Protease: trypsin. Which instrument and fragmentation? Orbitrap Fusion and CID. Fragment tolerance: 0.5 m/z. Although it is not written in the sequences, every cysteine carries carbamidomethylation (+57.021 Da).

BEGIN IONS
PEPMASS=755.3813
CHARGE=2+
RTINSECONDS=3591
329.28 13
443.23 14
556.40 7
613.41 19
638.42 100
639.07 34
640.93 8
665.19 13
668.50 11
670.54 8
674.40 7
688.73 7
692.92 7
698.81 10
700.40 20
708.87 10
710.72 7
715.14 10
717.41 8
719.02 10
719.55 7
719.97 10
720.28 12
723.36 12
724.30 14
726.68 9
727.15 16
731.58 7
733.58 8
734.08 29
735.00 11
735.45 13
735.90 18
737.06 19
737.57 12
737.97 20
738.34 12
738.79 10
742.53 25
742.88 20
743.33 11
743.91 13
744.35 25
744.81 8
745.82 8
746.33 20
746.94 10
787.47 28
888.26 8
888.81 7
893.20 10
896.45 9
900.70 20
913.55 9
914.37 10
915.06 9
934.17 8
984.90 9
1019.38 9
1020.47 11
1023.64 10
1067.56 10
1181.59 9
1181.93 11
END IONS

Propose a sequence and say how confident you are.
FSPMFLSSGLNPGR
How sure: 0.99
Other possibilities: none in contention

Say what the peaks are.
329.28 [y3], 443.23 [y4], 556.40 [y5], 613.41 [y6], 638.42 [y12^2+], 700.40 [y7], 723.36 [b6], 746.33 [p-H2O^2+], 787.47 [y8], 1067.56 [b10], 1181.59 [b11]

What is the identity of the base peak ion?
You are looking at y12^2+ at m/z 638.42, which corresponds to the last 12 residues (PMFLSSGLNPGR), charge 2+.

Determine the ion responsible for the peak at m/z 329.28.
m/z 329.28 is labelled y3, which refers to the last 3 residues (PGR), charge 1+.

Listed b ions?
b6, b10 and b11.